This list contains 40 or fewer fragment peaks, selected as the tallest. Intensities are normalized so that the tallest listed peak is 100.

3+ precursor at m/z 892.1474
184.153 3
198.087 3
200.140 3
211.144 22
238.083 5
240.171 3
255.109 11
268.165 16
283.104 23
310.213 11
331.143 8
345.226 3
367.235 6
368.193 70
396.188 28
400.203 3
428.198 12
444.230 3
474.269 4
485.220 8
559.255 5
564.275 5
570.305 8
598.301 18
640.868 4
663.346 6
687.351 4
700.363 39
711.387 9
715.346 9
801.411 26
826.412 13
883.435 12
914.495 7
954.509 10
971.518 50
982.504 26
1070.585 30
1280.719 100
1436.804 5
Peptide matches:
1. QGGGIPAVC[+57.0215]GILDGVPIVGLTPEEVAR, probability 90%
Modified residues: carbamidomethylation on C9; Molecular formula: C117H196N32O37S; Precursor error: +1.6 ppm; Precursor neutral mass: 2673.420 Da; Order taken from the database: Q1-D13, G14-V15, P16-I17, P22-E23, V25-R27
Annotation: 211.144 [internal IP]; 268.165 [internal GIP]; 283.104 [b4-NH3]; 310.213 [internal VPI]; 331.143 [internal AVC[+57.0215]]; 345.226 [y3]; 367.235 [internal GVPI]; 396.188 [b5-NH3]; 428.198 [internal PAVC[+57.0215]]; 444.230 [internal C[+57.0215]GIL]; 474.269 [y4]; 485.220 [internal PAVC[+57.0215]G]; 564.275 [b7-NH3]; 598.301 [internal PAVC[+57.0215]GI]; 640.868 [y12++]; 663.346 [b8-NH3]; 700.363 [y6]; 801.411 [y7]; 914.495 [y8]; 971.518 [y9]; 1070.585 [y10]; 1280.719 [y12]; 1436.804 [y14]

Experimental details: The sample was obtained from Verticillium dahliae JR2. Experimental condition: strain: JR2; material: mycelium; medium: potato dextrose medium; time: 5 days growth; extract: GFP-Trap pull-down eluate. Digestion protease: trypsin. Which instrument? Q Exactive HF. Charge deconvolution was applied to those fragments whose charge was readable.